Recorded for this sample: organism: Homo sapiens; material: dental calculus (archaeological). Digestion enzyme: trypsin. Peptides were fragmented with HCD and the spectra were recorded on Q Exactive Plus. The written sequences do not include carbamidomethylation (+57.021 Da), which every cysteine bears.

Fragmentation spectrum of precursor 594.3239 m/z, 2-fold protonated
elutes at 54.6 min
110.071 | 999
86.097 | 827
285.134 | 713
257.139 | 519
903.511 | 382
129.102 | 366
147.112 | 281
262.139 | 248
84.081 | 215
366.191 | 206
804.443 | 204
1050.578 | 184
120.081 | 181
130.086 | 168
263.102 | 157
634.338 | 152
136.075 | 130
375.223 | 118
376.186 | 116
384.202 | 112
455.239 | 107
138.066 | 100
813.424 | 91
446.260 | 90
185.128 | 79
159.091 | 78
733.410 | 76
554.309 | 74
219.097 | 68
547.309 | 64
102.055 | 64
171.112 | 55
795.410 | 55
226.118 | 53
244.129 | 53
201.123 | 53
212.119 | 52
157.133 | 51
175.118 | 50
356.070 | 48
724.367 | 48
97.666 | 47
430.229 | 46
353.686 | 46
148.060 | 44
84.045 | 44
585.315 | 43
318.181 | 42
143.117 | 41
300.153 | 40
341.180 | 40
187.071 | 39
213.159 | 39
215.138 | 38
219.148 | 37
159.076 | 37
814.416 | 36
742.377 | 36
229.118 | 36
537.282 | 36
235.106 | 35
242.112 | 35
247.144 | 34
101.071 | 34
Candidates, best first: {"HFVAVSTALDK": "99%"}
Modified residues: none | Formula: C54H86N14O16 | Monoisotopic mass: 1186.6346 Da | Explained intensity: 81% | Bonds covered: 10 of 10 | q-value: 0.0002
Fragment annotation: 147.112 y1 +K, 262.139 y2 +D, 375.223 y3 +L, 446.260 y4 +A, 547.309 y5 +T, 634.338 y6 +S, 733.410 y7 +V, 804.443 y8 +A, 903.511 y9 +V, 1050.578 y10 +F, 285.134 b2 +HF, 384.202 b3 +V, 455.239 b4 +A, 554.309 b5 +V, 813.424 b8 +STA, 129.102 y1-18, 130.086 y1-17, 244.129 y2-18, 366.191 b3-18, 795.410 b8-18, 257.139 a2, 585.315 precursor-18^2+, 143.117 internal VA-28, 157.133 internal AL-28, 171.112 internal VA, 185.128 internal AL, 201.123 internal LD-28, 219.148 internal FV-28, 229.118 internal LD, 247.144 internal FV, 300.153 internal ALD, 318.181 internal FVA, 84.081 Imm-K-17, 86.097 Imm-L/I, 110.071 Imm-H, 120.081 Imm-F